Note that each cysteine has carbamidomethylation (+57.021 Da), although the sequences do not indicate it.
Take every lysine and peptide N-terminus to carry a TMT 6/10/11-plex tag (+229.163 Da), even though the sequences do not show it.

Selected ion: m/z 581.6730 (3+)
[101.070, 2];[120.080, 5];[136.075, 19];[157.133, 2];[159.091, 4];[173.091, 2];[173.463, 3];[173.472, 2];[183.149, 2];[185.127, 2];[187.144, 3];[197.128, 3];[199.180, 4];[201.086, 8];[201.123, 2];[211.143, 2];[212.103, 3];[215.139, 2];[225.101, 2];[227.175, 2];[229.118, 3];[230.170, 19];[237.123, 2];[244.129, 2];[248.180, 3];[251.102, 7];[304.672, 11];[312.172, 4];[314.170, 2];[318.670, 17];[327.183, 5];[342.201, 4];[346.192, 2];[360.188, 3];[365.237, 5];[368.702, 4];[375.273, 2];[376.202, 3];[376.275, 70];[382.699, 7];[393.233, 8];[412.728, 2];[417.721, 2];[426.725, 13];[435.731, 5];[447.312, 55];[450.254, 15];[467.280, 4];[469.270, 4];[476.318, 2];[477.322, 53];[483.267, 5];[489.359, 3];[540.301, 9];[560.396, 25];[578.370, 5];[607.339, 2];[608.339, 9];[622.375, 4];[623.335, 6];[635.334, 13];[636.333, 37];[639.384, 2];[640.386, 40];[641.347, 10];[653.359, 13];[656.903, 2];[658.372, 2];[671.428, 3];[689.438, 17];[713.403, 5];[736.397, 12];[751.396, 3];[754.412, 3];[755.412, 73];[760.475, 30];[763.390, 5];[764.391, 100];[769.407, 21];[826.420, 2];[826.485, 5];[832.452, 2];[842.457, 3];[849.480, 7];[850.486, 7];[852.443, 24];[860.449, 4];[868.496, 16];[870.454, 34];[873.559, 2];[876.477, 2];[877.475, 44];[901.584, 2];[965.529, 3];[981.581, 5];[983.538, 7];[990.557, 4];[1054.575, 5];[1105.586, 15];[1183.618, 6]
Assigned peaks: 376.275 = y(1) | 447.312 = y(2) | 560.396 = y(3) | 689.438 = y(4) | 760.475 = y(5) | 873.559 = y(6) | 393.233 = b(1) | 540.301 = b(2) | 641.347 = b(3) | 769.407 = b(4) | 870.454 = b(5) | 983.538 = b(6) | 1054.575 = b(7) | 1183.618 = b(8) | 671.428 = y(4)-H2O | 623.335 = b(3)-H2O | 751.396 = b(4)-H2O | 852.443 = b(5)-H2O | 965.529 = b(6)-H2O | 365.237 = a(1) | 842.457 = a(5) | 314.170 = internal-IAE | 101.070 = imm(Q) | 120.080 = imm(F) | 136.075 = imm(Y) | 230.170 = cleaved tag
Rank 1: YFTQTIAELAK (0.99)
Modifications: only the fixed ones | Monoisotopic mass: 1742.0020 Da | Precursor mass error: -2.8 ppm | Explained intensity: 36% | Protein match: Putative UPF0673 membrane protein (CTHT_0029170, G0S829) | Protein's organism: Chaetomium thermophilum

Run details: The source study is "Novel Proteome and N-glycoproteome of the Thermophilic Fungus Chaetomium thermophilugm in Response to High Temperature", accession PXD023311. The sample comes from Thermochaetoides thermophila. The sample: strain: CGMCC 3.17990; material: mycelium; medium: CCM medium; time: 3 days growth; temperature: 30, 50 and 55 °C mixed in one TMT set; fraction: 18. Protease for the digest: trypsin. Spectra were acquired by HCD fragmentation; the instrument was Q Exactive Plus.